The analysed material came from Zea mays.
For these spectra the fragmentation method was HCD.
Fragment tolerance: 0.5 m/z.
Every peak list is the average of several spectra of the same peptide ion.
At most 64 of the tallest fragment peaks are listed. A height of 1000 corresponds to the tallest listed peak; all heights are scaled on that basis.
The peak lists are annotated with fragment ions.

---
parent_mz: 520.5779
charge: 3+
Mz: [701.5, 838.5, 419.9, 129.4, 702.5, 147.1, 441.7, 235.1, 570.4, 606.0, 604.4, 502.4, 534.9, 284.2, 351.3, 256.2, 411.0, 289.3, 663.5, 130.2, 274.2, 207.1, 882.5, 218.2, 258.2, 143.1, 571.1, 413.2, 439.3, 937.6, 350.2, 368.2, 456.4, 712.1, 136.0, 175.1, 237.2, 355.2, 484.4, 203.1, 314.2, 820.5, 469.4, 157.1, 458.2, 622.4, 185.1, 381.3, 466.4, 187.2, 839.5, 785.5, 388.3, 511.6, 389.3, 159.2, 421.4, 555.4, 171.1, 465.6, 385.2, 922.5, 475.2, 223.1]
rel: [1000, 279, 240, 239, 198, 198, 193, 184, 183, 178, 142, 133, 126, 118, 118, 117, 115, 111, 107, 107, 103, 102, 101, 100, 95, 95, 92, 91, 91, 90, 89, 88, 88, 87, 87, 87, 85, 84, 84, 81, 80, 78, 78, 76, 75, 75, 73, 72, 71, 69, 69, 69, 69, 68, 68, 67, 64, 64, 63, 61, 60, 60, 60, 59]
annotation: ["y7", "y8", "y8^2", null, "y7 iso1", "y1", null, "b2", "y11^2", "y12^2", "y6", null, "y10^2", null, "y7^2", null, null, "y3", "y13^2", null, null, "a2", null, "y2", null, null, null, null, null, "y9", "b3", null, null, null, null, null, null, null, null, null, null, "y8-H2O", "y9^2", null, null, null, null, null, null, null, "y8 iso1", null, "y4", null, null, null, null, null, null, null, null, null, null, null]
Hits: {"M[Oxidation]SDAAMVHPSEVAAK": "99%"}
Explained intensity: 49%
Cleavages seen: 12 of 14